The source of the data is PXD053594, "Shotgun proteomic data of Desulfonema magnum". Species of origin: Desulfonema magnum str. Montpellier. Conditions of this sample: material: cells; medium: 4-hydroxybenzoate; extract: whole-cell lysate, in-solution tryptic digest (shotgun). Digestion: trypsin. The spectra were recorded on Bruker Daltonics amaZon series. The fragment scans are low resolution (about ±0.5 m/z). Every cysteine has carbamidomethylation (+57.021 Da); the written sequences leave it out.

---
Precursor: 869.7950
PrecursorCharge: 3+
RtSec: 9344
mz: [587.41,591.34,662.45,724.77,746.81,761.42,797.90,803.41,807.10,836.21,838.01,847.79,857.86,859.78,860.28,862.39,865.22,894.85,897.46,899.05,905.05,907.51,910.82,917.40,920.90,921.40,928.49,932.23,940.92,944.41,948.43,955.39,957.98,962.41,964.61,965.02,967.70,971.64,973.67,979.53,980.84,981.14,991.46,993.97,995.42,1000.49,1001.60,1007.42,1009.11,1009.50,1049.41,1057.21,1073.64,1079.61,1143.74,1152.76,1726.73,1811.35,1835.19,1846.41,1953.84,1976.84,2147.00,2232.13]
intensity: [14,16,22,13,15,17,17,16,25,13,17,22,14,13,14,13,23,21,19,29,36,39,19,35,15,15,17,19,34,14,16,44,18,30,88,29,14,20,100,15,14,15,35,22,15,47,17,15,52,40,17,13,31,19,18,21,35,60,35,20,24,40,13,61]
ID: SIFVSGGFAEALPDKVTILAESAER (prob. 90%)
Modifications: none
Molecular formula: C117H187N29O38
Precursor mass error: +1.5 ppm
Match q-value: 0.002
From protein: ATP synthase epsilon chain (atpC, A0A975BWT5)
Protein's organism: Desulfonema magnum
Order taken from the database: S1-I2, F3-G7, F8-E10, A11-T17, A20-E21, S22-A23, E24-R25
Ions assigned: y5 or b6 591.34; y6 662.45; y23^3 803.41; y15^2 807.10; b17^2 860.28; b18^2 917.40; b19-H2O^2 964.61; y18-H2O^2 or y9-H2O 971.64; b19^2 973.67; y18^2 980.84; b10 995.42; y19^2 or b20^2 1009.11; b21^2 1073.64; b23-H2O^2 1143.74; b23^2 1152.76